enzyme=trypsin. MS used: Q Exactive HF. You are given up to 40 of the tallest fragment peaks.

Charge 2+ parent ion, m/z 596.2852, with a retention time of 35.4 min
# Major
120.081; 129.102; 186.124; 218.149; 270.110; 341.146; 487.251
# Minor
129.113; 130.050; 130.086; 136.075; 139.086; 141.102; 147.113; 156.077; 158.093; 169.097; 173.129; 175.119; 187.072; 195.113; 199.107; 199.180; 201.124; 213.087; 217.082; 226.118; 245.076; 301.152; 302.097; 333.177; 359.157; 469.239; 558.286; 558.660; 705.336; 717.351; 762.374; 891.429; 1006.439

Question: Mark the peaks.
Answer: 147.113: y1, 218.149: y2, 333.177: y3, 487.251: y5, 558.286: y6, 762.374: y8, 891.429: y9, 1006.439: y10, 186.124: b2, 301.152: b3, 129.102: y1-H2O, 130.086: y1-NH3, 201.124: y2-NH3, 469.239: y5-H2O, 169.097: b2-NH3, 187.072: internal EG, 217.082: internal DE-CO, 226.118: internal APG, 245.076: internal DE, 270.110: internal PGD, 302.097: internal DEG, 341.146: internal APGD, 120.081: Imm-F

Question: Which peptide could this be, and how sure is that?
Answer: {"GKDEGFAPGDAK": "firm, 99%"}

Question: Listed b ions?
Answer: b2 and b3.

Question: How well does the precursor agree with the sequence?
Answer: That is an error of -0.8 ppm, since the calculated m/z is 596.2857.

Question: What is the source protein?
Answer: Cytochrome c (IFM53868_03343, A0ABQ1AHM3, Aspergillus udagawae), residues 2 to 13; number of other genes with the same peptide: 1.

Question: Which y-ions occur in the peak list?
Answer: y1, y2, y3, y5, y6, y8, y9 and y10.